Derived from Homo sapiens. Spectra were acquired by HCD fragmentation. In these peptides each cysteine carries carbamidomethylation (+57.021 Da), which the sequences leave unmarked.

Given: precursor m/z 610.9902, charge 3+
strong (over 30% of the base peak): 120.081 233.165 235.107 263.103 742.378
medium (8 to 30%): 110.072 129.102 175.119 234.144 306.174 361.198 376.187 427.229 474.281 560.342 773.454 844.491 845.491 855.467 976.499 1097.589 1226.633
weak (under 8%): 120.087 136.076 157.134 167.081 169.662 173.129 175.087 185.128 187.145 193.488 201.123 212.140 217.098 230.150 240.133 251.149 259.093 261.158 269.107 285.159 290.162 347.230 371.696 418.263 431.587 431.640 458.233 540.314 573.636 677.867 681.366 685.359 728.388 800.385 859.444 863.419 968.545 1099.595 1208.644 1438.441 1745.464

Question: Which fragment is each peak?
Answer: 175.119 (y1+) | 361.198 (y2+) | 474.281 (y3+) | 306.174 (y4++) | 742.378 (y5+) | 371.696 (y5++) | 855.467 (y6+) | 968.545 (y7+) | 1097.589 (y8+) | 1226.633 (y9+) | 677.867 (y10++) | 728.388 (y11++) | 859.444 (y13++) | 261.158 (b2+) | 376.187 (b3+) | 863.419 (b7+) | 976.499 (b8+) | 233.165 (a2+) | 212.140 (internal-TK-H2O) | 230.150 (internal-TK) | 235.107 (internal-FD-CO) | 251.149 (internal-HL) | 259.093 (internal-EE) | 263.103 (internal-FD) | 269.107 (internal-MH) | 110.072 (immonium H) | 120.081 (immonium F)

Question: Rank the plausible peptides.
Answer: LFDTKEEILMHLWR - 0.99

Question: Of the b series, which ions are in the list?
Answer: b2, b3, b7 and b8.

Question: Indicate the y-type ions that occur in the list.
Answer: y1, y2, y3, y4, y5, y6, y7, y8, y9, y10, y11 and y13.

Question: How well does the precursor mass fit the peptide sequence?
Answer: m/z (calc) = 610.9906; error = -0.6 ppm.